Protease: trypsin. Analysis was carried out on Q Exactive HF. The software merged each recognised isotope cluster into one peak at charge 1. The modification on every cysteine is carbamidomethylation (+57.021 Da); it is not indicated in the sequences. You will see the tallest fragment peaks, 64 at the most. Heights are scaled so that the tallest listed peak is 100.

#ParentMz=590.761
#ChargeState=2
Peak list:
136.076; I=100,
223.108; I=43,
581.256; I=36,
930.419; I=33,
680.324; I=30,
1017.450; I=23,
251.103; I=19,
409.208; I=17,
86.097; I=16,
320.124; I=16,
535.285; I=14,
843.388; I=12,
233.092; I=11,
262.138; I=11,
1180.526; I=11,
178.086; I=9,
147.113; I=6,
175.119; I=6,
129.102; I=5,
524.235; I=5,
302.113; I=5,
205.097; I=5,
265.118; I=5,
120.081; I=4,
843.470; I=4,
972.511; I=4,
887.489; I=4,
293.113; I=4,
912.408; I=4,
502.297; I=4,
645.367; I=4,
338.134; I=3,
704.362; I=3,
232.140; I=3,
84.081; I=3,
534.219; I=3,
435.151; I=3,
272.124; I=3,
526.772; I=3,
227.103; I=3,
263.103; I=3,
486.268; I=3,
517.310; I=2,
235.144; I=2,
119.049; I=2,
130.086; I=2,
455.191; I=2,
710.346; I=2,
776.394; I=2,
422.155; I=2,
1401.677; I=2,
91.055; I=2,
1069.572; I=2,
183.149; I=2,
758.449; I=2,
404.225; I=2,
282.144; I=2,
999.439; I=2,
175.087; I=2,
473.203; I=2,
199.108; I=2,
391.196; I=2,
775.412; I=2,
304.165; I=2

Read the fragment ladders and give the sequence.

With a charge of 2+, the precursor at m/z 590.761 amounts to 1179.507 Da as a neutral molecule.

The y ladder begins at 19.018 (water plus a proton) and is read from the C-terminus:
y1 147.113: +128.095 = K
y2 262.138: +115.025 = D
y3 409.208: +147.070 = F
y4 524.235: +115.027 = D
y5 581.256: +57.021 = G
y6 680.324: +99.068 = V
y7 843.388: +163.064 = Y
y8 930.419: +87.031 = S
y9 1017.450: +87.031 = S
Last y -> MH+ (whole peptide): 163.06 = Y

In the b series, reading runs from the N-terminus and begins at a proton (1.007):
b2 251.103: +250.096 = a gap that may be S + Y (this step gives no order)
b3 338.134: +87.031 = S

Peptide matched to the spectrum: YSSYVGDFDK, computed mass 1179.508 Da.

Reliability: 99%
Peaks accounted for:
84.081	K-NH3 immonium
120.081	F immonium
129.102	y1-H2O
130.086	y1-NH3
136.076	Y immonium
147.113	y1
223.108	a2
233.092	b2-H2O
251.103	b2
262.138	y2
263.103	internal DF
272.124	internal VGD
320.124	b3-H2O
338.134	b3
391.196	y3-H2O
409.208	y3
435.151	internal GDFD
524.235	y4
581.256	y5
680.324	y6
843.388	y7
912.408	y8-H2O
930.419	y8
999.439	y9-H2O
1017.450	y9
1180.526	prec